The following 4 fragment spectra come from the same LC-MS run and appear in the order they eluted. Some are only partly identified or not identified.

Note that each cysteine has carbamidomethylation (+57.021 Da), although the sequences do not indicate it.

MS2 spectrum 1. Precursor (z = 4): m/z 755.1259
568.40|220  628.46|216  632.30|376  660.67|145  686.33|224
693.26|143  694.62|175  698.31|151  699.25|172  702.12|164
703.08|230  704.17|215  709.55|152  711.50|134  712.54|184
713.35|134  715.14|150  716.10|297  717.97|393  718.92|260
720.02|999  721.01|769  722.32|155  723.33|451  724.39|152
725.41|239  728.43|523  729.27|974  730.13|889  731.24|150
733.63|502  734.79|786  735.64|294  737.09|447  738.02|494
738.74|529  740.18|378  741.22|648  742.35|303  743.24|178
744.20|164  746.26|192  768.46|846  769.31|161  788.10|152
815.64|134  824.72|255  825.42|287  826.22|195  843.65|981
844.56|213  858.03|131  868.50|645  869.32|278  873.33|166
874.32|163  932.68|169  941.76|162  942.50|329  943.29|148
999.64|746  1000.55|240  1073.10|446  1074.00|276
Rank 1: IKENFQIFDFSLTEEEMKDIDALNK
Estimated probability: 0.90
Other contenders: none in contention
Formula: C135H209N31O45S; Calculated mass: 3016.4740 Da; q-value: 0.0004; Observed mass: 3016.474 Da; Residues the ladder does not order: I1-F5, Q6-I7, S11-L12, E14-K25
Fragment annotation: 717.97 (y(12)²⁺); 768.46 (y(13)²⁺); 868.50 (y(15)²⁺); 999.64 (y(17)²⁺); 1073.10 (y(18)²⁺); 632.30 (b(5)); 568.40 (b(9)²⁺)

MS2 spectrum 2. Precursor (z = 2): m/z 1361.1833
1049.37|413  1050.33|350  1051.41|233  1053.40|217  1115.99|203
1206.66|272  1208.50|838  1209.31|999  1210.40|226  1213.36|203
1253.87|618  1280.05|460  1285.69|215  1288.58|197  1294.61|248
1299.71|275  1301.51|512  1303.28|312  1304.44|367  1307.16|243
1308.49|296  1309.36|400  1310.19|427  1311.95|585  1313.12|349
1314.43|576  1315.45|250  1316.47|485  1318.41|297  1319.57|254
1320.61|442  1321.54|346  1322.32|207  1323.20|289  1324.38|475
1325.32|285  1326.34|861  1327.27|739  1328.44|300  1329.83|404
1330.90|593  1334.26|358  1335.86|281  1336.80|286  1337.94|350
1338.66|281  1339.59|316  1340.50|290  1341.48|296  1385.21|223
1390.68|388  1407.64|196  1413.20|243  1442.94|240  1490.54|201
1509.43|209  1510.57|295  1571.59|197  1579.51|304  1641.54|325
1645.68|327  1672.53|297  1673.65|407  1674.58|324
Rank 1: REPLGVCVGIGAWNYPFQIACWK
Estimated probability: 0.60
Other contenders: none in contention
Observed mass: 2720.352 Da
Fragment annotation: 1049.37 (y(8)); 1326.34 (y(10)); 1209.31 (b(12)); 1509.43 (b(14)); 1672.53 (b(15)); 1308.49 (y(10)-H2O); 1053.40 (a(10)); 1050.33 (y(8)+i); 1210.40 (b(12)+i); 1327.27 (y(10)+i)

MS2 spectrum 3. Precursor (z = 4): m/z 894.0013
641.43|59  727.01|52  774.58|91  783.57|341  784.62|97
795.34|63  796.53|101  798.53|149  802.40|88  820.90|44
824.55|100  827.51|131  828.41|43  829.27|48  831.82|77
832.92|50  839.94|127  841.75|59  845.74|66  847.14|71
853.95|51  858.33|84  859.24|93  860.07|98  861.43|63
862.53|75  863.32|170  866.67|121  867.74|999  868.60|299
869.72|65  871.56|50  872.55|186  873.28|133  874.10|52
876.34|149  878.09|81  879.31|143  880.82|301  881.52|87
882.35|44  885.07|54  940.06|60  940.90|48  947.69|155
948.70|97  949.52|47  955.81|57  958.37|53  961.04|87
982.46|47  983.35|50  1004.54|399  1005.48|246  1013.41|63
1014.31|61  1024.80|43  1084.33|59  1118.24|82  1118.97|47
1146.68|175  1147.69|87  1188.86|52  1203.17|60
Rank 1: GKLPPGPTPLPIIGNILQINVKDICQSFTNLSK
Estimated probability: 0.90
Other contenders: none in contention
Formula: C162H270N42O46S; Calculated mass: 3571.9800 Da; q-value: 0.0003; Observed mass: 3571.976 Da; Residues the ladder does not order: G1-I12, N15-I16, Q18-I19, N20-D23, I24-Q26, S27-K33
Fragment annotation: 796.53 (y(7)); 1004.54 (y(17)²⁺); 1118.24 (y(19)²⁺); 1146.68 (y(20)²⁺); 1203.17 (y(21)²⁺); 783.57 (b(16)²⁺); 839.94 (b(17)²⁺); 961.04 (b(19)²⁺); 1188.86 (b(23)²⁺); 774.58 (b(16)-H2O²⁺); 827.51 (b(9)-H2O or y(14)²⁺)

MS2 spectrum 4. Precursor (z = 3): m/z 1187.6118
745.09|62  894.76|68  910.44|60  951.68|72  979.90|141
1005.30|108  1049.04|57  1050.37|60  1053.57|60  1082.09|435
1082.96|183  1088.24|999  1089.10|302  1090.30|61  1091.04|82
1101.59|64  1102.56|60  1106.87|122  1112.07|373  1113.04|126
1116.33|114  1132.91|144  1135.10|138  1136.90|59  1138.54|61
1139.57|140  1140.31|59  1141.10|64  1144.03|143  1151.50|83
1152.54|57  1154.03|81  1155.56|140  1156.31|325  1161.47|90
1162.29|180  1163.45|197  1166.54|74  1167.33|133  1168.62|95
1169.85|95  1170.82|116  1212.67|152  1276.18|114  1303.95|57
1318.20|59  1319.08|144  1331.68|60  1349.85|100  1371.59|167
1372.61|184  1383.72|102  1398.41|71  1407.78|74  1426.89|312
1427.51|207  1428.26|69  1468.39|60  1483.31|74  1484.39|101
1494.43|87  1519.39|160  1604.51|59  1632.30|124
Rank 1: VEAPQALSENVLFGM(+15.99)GNPLLDISAVVDKDFLDK
Estimated probability: 0.90
Other contenders: none in contention
Formula: C159H254N38O52S; Calculated mass: 3559.8120 Da; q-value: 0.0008; Observed mass: 3559.814 Da; Residues the ladder does not order: V1-E2, P4-A6, S8-E9, N10-V11, G16-N17, P18-L20, S23-K33
Fragment annotation: 1349.85 (y(12)); 894.76 (y(16)²⁺); 979.90 (y(18)²⁺); 1053.57 (y(19)²⁺); 1082.09 (y(20)²⁺); 1155.56 (y(21)²⁺); 1319.08 (y(24)²⁺); 1426.89 (y(26)²⁺); 1483.31 (y(27)²⁺); 1088.24 (y(30)³⁺); 1112.07 (y(31)³⁺); 1138.54 (b(11)); 1049.04 (b(20)²⁺); 1106.87 (b(21)²⁺); 1163.45 (b(22)²⁺); 1331.68 (y(12)-H2O)

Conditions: Sample details: material: liver. enzyme=trypsin. How were the ions fragmented? By CID. Low-resolution MS/MS; allow 0.5 m/z on fragment masses.